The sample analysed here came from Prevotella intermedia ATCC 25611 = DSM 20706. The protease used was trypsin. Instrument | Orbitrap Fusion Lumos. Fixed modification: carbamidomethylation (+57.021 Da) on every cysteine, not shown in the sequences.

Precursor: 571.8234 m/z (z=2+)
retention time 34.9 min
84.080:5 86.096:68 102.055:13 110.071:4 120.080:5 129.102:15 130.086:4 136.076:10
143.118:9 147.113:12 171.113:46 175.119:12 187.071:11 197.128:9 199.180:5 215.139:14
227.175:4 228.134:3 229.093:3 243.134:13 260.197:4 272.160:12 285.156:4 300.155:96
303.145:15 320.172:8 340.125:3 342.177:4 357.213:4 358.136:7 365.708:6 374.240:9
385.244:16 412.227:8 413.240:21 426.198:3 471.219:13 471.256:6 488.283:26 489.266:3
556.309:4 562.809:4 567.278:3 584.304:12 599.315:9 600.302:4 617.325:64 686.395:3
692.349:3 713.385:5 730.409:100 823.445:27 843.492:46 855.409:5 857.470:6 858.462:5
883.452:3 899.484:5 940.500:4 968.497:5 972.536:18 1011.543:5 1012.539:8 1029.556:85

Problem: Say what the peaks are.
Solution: 84.08 = immonium K-NH3, 86.10 = immonium L/I, 102.06 = immonium E, 129.10 = y1-H2O, 130.09 = y1-NH3, 143.12 = a2, 147.11 = y1, 171.11 = b2, 187.07 = int(GE), 199.18 = int(II-CO), 215.14 = int(EI-CO), 227.18 = int(II), 228.13 = int(NI), 229.09 = int(NN), 243.13 = int(EI), 260.20 = y2, 272.16 = a3, 300.16 = b3, 340.13 = int(ENN-H2O), 342.18 = int(NNI), 357.21 = y3-NH3, 358.14 = int(ENN), 365.71 = y6++, 374.24 = y3, 385.24 = a4, 413.24 = b4, 471.22 = int(IENN), 471.26 = y4-NH3, 488.28 = y4, 599.32 = y5-H2O, 600.30 = y5-NH3, 617.33 = y5, 713.39 = y6-NH3, 730.41 = y6, 843.49 = y7, 883.45 = b8, 972.54 = y8, 1011.54 = y9-H2O, 1012.54 = y9-NH3, 1029.56 = y9

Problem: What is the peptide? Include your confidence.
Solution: IGEIIENNIK, near certain
Further peaks fit a co-eluting peptide: YRPQFYLR/2 at m/z 571.81, with 175.12 = y1, 320.17 = b2, 692.35 = b5, 823.45 = y6, 855.41 = b6, 968.50 = b7